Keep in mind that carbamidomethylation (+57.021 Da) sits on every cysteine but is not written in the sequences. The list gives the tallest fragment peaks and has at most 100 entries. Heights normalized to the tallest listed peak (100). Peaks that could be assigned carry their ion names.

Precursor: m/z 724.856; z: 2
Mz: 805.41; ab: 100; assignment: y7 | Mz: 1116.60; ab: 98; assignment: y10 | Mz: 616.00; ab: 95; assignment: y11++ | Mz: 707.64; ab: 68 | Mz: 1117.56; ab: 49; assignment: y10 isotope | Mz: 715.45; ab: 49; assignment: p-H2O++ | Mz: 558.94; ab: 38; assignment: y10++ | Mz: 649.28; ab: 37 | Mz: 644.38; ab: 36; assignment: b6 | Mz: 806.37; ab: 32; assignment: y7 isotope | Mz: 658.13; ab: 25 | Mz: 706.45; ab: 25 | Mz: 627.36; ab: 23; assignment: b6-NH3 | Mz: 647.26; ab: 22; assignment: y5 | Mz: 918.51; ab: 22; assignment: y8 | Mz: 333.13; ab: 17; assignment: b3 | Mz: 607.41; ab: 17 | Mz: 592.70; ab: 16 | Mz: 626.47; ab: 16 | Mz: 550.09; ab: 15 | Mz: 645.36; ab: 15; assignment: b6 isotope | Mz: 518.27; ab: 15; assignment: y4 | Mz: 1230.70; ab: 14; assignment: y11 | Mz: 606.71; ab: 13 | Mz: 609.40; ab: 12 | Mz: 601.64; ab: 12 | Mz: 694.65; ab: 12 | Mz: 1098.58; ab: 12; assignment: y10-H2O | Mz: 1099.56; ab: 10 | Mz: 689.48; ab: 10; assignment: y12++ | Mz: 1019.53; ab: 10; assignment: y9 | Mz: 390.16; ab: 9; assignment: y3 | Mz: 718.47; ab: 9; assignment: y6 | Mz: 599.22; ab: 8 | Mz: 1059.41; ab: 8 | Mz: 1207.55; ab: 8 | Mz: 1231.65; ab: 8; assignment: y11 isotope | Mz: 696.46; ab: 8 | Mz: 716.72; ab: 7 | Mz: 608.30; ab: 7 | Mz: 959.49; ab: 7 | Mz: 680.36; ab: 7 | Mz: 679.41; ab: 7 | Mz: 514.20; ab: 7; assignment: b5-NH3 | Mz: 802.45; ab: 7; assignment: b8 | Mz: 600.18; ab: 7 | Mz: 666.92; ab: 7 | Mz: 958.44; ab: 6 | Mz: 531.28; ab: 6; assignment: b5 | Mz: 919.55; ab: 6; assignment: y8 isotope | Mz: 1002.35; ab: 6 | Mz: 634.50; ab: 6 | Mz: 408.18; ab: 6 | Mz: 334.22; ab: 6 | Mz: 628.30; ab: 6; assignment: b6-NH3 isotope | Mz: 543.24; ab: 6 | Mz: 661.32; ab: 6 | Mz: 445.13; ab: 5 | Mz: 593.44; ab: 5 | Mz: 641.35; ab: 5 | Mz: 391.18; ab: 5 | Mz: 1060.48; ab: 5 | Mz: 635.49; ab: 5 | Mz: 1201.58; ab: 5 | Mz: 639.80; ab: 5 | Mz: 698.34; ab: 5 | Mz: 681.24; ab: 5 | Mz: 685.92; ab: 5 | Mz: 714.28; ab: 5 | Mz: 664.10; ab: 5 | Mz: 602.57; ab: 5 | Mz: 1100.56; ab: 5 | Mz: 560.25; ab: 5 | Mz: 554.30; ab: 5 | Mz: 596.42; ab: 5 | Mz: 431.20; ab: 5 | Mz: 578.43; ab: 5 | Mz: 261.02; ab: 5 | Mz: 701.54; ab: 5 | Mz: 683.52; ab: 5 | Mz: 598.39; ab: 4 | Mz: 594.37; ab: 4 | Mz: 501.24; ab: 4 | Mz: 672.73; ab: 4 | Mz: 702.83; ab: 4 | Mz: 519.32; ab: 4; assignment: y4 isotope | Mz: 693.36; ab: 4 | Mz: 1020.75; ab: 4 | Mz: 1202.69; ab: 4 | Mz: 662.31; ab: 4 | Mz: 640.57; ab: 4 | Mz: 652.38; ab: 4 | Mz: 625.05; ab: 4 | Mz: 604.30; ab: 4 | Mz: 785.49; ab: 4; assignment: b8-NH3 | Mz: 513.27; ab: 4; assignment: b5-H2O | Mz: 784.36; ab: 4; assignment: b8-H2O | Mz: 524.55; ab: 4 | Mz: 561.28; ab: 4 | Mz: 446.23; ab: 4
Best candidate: AFNPTLSAEQNEK
How sure: 0.99
Other candidates: none
Modifications: none | Chemical formula: C62H97N17O23 | Theoretical neutral mass: 1447.6943 Da | Matched intensity: 56% | Cleavages seen: 10 of 12 | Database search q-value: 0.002 | Source protein: DhaL domain-containing protein (HNR31_000802, A0A7V9Z4Q5) | Protein positions: 433-445 | Protein's organism: Thermaerobacillus caldiproteolyticus | Observed mass: 1447.697 Da | Termini: one end was not made by the enzyme

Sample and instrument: Sample origin: Thermaerobacillus caldiproteolyticus. Culture supernatant after 12 h at 55°C in casein medium; proteins precipitated with TCA/acetone, denatured in guanidine-HCl, reduced, alkylated, trypsin digested, ZipTip C18 desalted; LC-MS/MS on LTQ Orbitrap Elite. Experimental condition: strain: 1A02591; material: culture supernatant (secretome); medium: casein medium (0.3% casein, 0.2% yeast extract, artificial seawater, pH 7.5); time: 12 h growth at 55°C; extract: TCA/acetone precipitated proteins, trypsin digest; genome: JAEILW000000000. Digestion: trypsin. The fragmentation method was CID, and the measurements were made on LTQ Orbitrap Elite. Fragment tolerance: 0.5 m/z.